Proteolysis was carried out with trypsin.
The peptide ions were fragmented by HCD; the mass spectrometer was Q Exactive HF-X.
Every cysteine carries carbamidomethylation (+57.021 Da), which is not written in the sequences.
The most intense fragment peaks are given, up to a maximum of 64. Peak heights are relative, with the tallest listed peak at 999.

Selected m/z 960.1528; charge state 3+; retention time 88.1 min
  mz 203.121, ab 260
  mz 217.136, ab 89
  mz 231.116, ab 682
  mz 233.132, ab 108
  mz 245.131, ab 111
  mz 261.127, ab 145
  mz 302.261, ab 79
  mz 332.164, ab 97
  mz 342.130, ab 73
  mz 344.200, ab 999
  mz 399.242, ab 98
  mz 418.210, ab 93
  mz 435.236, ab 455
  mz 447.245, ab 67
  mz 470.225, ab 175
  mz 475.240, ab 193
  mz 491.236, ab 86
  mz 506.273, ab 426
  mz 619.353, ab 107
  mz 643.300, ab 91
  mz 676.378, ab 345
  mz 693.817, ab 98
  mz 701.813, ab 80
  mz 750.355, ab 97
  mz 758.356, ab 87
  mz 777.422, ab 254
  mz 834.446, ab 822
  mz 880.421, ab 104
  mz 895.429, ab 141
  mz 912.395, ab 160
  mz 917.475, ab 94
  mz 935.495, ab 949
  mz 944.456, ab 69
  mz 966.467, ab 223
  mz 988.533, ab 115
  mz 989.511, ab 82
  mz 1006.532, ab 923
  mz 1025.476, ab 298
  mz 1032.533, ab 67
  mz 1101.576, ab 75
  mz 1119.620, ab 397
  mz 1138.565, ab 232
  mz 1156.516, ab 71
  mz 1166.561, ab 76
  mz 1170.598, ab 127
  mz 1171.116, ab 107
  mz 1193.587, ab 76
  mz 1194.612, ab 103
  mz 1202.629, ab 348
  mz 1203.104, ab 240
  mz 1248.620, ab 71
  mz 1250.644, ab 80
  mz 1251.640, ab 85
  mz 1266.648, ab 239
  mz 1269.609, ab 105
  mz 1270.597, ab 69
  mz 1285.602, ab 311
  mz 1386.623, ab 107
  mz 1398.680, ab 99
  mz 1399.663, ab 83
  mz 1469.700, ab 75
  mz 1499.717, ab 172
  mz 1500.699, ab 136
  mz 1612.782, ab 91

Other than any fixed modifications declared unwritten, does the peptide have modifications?
Yes. Modification list: oxidation on M15.

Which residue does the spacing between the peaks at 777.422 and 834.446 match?
The difference is 57.024, which corresponds to glycine (G), residue mass 57.021.

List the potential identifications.
VMLMPEDKPETDLIM(ox)IATGTGIAPYR - very strong, 99%

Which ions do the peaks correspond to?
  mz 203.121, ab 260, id a2
  mz 217.136, ab 89, id internal ML-CO
  mz 231.116, ab 682, id b2
  mz 233.132, ab 108, id internal IM(ox)-CO
  mz 245.131, ab 111, id internal ML
  mz 261.127, ab 145, id internal IM(ox)
  mz 302.261, ab 79, id n/a
  mz 332.164, ab 97, id internal M(ox)IA
  mz 342.130, ab 73, id internal PED
  mz 344.200, ab 999, id b3
  mz 399.242, ab 98, id n/a
  mz 418.210, ab 93, id y3-NH3
  mz 435.236, ab 455, id y3
  mz 447.245, ab 67, id a4
  mz 470.225, ab 175, id internal PEDK
  mz 475.240, ab 193, id b4
  mz 491.236, ab 86, id n/a
  mz 506.273, ab 426, id y4
  mz 619.353, ab 107, id y5
  mz 643.300, ab 91, id n/a
  mz 676.378, ab 345, id y6
  mz 693.817, ab 98, id b12(2+)
  mz 701.813, ab 80, id n/a
  mz 750.355, ab 97, id b13(2+)
  mz 758.356, ab 87, id n/a
  mz 777.422, ab 254, id y7
  mz 834.446, ab 822, id y8
  mz 880.421, ab 104, id b15(2+)
  mz 895.429, ab 141, id n/a
  mz 912.395, ab 160, id n/a
  mz 917.475, ab 94, id y9-H2O
  mz 935.495, ab 949, id y9
  mz 944.456, ab 69, id b8
  mz 966.467, ab 223, id n/a
  mz 988.533, ab 115, id y10-H2O
  mz 989.511, ab 82, id y10-NH3
  mz 1006.532, ab 923, id y10
  mz 1025.476, ab 298, id n/a
  mz 1032.533, ab 67, id n/a
  mz 1101.576, ab 75, id n/a
  mz 1119.620, ab 397, id y11
  mz 1138.565, ab 232, id n/a
  mz 1156.516, ab 71, id n/a
  mz 1166.561, ab 76, id n/a
  mz 1170.598, ab 127, id n/a
  mz 1171.116, ab 107, id n/a
  mz 1193.587, ab 76, id y22-H2O(2+)
  mz 1194.612, ab 103, id n/a
  mz 1202.629, ab 348, id n/a
  mz 1203.104, ab 240, id n/a
  mz 1248.620, ab 71, id n/a
  mz 1250.644, ab 80, id n/a
  mz 1251.640, ab 85, id n/a
  mz 1266.648, ab 239, id y12
  mz 1269.609, ab 105, id n/a
  mz 1270.597, ab 69, id n/a
  mz 1285.602, ab 311, id n/a
  mz 1386.623, ab 107, id b12
  mz 1398.680, ab 99, id n/a
  mz 1399.663, ab 83, id n/a
  mz 1469.700, ab 75, id n/a
  mz 1499.717, ab 172, id b13
  mz 1500.699, ab 136, id n/a
  mz 1612.782, ab 91, id b14

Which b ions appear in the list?
b2, b3, b4, b8, b12, b13, b14 and b15.

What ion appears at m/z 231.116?
m/z 231.116 represents b2, namely the first 2 residues (VM), charge 1+.

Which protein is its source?
ferredoxin--NADP(+) reductase (Esi_0112_0005, D8LCX8), residues 224 to 249.